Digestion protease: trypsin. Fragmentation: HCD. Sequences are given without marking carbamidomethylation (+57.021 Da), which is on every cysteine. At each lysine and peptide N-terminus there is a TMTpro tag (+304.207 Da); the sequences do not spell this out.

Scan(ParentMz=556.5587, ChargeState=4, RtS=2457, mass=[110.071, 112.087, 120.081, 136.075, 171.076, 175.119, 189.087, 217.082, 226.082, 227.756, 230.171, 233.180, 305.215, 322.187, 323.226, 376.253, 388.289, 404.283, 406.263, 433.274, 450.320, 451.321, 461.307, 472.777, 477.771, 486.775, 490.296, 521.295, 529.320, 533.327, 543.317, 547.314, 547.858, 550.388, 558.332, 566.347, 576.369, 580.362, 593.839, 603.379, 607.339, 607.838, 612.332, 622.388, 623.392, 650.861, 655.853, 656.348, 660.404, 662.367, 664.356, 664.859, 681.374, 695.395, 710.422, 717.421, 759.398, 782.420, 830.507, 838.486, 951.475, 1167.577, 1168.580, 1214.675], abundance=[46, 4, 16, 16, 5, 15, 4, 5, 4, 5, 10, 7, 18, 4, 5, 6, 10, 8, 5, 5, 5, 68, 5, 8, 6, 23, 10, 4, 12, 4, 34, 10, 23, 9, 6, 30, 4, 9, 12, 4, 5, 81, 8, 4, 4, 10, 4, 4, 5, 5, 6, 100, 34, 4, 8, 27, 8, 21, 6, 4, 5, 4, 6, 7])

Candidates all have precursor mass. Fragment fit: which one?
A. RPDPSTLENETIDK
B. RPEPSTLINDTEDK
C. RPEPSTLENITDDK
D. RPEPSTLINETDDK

Answer: C

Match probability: 99%
Marked peaks:
112.087: immonium R-NH3
171.076: int(ST-H2O)
189.087: int(ST)
217.082: int(TD)
305.215: cleaved tag
451.321: y1
477.771: b6-H2O²⁺
486.775: b6²⁺
543.317: b7²⁺
566.347: y2
607.838: b8²⁺
655.853: b9-H2O²⁺
656.348: b9-NH3²⁺
664.859: b9²⁺
681.374: y3
782.420: y4
1214.675: b8